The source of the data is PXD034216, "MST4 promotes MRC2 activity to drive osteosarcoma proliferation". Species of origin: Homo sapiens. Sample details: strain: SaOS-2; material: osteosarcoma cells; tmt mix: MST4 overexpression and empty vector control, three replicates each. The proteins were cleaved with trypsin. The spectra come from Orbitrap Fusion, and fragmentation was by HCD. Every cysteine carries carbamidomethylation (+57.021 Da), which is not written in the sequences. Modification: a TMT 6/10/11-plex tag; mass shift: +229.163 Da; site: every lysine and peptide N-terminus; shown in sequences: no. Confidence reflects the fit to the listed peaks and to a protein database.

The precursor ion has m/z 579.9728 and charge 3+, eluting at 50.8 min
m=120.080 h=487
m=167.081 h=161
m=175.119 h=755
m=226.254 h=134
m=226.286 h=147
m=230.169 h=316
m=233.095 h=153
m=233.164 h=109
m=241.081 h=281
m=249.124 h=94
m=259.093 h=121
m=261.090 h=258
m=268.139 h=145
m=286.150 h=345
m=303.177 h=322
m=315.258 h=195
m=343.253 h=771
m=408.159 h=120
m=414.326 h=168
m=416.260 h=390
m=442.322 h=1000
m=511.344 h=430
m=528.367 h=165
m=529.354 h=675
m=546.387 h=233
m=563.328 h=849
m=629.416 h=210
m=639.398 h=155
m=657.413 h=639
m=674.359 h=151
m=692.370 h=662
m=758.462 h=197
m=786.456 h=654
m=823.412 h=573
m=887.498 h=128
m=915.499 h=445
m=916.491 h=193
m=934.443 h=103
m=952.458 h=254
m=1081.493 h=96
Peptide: LVSQEEMEFIQR (secure, 99%)
Molecular formula: C73[13C]4H125N18[15N]O24S | Calculated monoisotopic mass: 1736.8970 Da | Mass error: -0.3 ppm | Taxon: Homo sapiens | Neutral mass: 1736.897 Da | Order not shown by the fragments: none
Annotated peaks: 120.08 -> imm. F, 175.12 -> y1, 230.17 -> cleaved tag, 233.10 -> int EM-CO, 241.08 -> int EE-H2O, 259.09 -> int EE, 261.09 -> int EM, 286.15 -> y2-NH3, 303.18 -> y2, 315.26 -> a1, 343.25 -> b1, 408.16 -> int MEF, 414.33 -> a2, 416.26 -> y3, 442.32 -> b2, 511.34 -> b3-H2O, 529.35 -> b3, 563.33 -> y4, 629.42 -> a4, 639.40 -> b4-H2O, 657.41 -> b4, 674.36 -> y5-H2O, 692.37 -> y5, 758.46 -> a5, 786.46 -> b5, 823.41 -> y6, 887.50 -> a6, 915.50 -> b6, 934.44 -> y7-H2O, 952.46 -> y7, 1081.49 -> y8